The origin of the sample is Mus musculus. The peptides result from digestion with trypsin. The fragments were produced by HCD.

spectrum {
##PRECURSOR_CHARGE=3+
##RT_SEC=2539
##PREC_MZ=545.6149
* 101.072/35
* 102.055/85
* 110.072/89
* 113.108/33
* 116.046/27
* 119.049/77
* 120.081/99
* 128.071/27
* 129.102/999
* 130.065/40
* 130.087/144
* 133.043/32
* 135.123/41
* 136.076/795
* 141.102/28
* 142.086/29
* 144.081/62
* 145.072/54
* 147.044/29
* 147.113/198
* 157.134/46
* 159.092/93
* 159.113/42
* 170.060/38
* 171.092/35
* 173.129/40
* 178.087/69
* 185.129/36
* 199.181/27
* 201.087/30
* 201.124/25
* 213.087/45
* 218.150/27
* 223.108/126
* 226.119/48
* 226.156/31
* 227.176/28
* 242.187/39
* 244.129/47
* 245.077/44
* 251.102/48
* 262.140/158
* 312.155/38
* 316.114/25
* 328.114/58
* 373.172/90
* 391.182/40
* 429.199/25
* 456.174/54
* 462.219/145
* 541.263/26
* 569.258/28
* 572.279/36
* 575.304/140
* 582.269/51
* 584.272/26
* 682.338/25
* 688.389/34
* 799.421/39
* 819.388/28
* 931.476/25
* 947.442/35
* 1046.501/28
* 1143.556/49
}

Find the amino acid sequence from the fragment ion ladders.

Precursor at m/z 545.6149 and 3+, hence neutral mass 1633.823 Da.

y ions in order from the C-terminus, measured from water plus a proton (19.018):
y1 147.113: +128.095 = K
y2 262.140: +115.027 = D
y3 391.182: +129.042 = E
y4 462.219: +71.037 = A
y5 575.304: +113.085 = L/I
y6 688.389: +113.085 = L/I
y8 931.476: +243.087 = perhaps D + Q, or E + N, or G + W (order unknown)
y9 1046.501: +115.025 = a gap consistent with D
y10 1143.556: +97.055 = P
Beyond the last y ion, up to the whole peptide (MH+): 491.27 = a gap of unknown composition

From a start of one proton (1.007), the b ions read from the N-terminal end:
b2 251.102: +250.095 = perhaps S + Y (order unknown)
b 819.388: +568.286 = a gap of unknown composition
b 947.442: +128.054 = Q

The complement of y 1143.556 lies 241.18 from b 251.102: perhaps K + L/I (order unknown)
The complement of y 931.476 lies 115.03 from b 819.388: D

Combined: <250.095><241.18>P<115.025>DQLLAEDK. These steps give only the mass of each gap. Read L as L or I.

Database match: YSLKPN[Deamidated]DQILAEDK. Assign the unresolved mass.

250.095 = YS (calculated 250.095)
241.18 = LK (calculated 241.179)
115.025 = N[Deamidated] (calculated 115.027)
Whole peptide: calculated 1633.820 Da, measured 1633.823.

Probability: 0.98
Ions assigned:
  147.113 y(1)
  262.140 y(2)
  391.182 y(3)
  462.219 y(4)
  575.304 y(5)
  688.389 y(6)
  931.476 y(8)
  1046.501 y(9)
  1143.556 y(10)
  572.279 y(10)^2
  251.102 b(2)
  819.388 b(7)
  947.442 b(8)
  129.102 y(1)-18
  130.087 y(1)-17
  244.129 y(2)-18
  373.172 y(3)-18
  799.421 y(7)-17
  223.108 a(2)
  157.134 internal LA-28
  173.129 internal SL-28
  185.129 internal LA
  199.181 internal IL-28
  201.087 internal AE
  201.124 internal SL
  213.087 internal PN[Deamidated]
  226.156 internal KP
  227.176 internal IL
  242.187 internal LK
  245.077 internal ED
  316.114 internal AED
  328.114 internal PN[Deamidated]D
  429.199 internal LAED
  456.174 internal PN[Deamidated]DQ
  569.258 internal PN[Deamidated]DQI
  682.338 internal PN[Deamidated]DQIL
  101.072 imm(Q)
  102.055 imm(E)
  136.076 imm(Y)